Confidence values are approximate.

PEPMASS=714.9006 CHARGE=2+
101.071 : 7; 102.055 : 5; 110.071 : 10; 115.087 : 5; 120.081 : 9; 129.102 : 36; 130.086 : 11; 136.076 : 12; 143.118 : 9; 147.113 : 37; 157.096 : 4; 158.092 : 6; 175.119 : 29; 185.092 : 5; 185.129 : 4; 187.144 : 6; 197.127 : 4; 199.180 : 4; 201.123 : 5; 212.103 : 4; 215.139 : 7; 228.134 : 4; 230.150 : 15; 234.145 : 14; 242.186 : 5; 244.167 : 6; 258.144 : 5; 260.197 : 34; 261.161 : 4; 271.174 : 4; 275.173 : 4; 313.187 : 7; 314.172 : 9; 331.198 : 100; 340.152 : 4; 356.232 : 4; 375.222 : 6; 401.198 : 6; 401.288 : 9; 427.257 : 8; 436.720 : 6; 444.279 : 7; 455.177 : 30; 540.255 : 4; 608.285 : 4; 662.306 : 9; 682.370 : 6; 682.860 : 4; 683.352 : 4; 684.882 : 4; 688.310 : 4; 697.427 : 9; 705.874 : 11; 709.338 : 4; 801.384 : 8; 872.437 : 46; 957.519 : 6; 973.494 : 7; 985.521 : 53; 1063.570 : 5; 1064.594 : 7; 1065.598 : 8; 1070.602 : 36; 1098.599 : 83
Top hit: RVC[+71.0371]EEIAIIPSK
Confidence: very high
Competing matches: none
Cleavages seen: 7 of 11
Protein: Small ribosomal subunit protein eS17 (RPS17, P08708)
Measured neutral mass: 1427.787 Da
Order taken from the database: R1-E5
Interpreted peaks: y3 = 331.198, b9 = 1098.599, b8 = 985.521, b7 = 872.437, y1 = 147.113, a9 = 1070.602, y1-18 = 129.102, y2 = 234.145, y1-17 = 130.086, y3-17 = 314.172, b6 = 801.384, y4-17 = 427.257, y3-18 = 313.187, y4 = 444.279, b7^2 = 436.720, a8 = 957.519, b6^2 = 401.198, immonium E = 102.055, PS internal = 185.092, PS-28 internal = 157.096, b5 = 688.310, IA internal = 185.129

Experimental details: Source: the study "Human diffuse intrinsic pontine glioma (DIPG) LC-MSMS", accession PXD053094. Sample source (organism): Homo sapiens. Sample details: material: anti-Flag immunoprecipitate from whole-cell lysate; extract: Flag affinity pull-down, SDS-PAGE gel bands. Protease for the digest: trypsin. Instrument: Q Exactive HF; fragmentation: HCD.